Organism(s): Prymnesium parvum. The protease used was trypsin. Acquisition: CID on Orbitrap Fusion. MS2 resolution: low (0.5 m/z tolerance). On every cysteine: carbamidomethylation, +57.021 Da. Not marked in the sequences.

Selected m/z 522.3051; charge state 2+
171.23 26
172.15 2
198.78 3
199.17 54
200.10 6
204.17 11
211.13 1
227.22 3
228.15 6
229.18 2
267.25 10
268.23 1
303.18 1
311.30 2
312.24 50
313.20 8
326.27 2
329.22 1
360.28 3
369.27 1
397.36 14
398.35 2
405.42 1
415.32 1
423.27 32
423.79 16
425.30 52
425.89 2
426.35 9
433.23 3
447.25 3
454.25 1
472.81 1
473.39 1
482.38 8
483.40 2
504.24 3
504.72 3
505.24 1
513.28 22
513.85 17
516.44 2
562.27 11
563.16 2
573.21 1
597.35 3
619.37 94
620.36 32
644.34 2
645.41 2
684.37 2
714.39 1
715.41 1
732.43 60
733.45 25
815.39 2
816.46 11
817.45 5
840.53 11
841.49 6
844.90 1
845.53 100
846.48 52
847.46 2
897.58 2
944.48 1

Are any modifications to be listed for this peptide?
Modifications to report: none.

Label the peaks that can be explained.
204.17,y2 +GK
360.28,y4 +GV
447.25,y5 +S
562.27,y6 +D
619.37,y7 +G
732.43,y8 +I
845.53,y9 +I
423.27,y9^2
199.17,b2 +VV
312.24,b3 +I
425.30,b4 +I
482.38,b5 +G
597.35,b6 +D
840.53,b9 +SGV
897.58,b10 +G
171.23,a2
397.36,a4
513.28,prec-H2O^2
483.40,b5 iso1
563.16,y6 iso1
620.36,y7 iso1
733.45,y8 iso1
841.49,b9 iso1
846.48,y9 iso1

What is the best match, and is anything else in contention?
VVIIGDSGVGK (confidence 99%)

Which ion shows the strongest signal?
m/z 845.53, ion y9, the last 9 residues (IIGDSGVGK), charge 1+.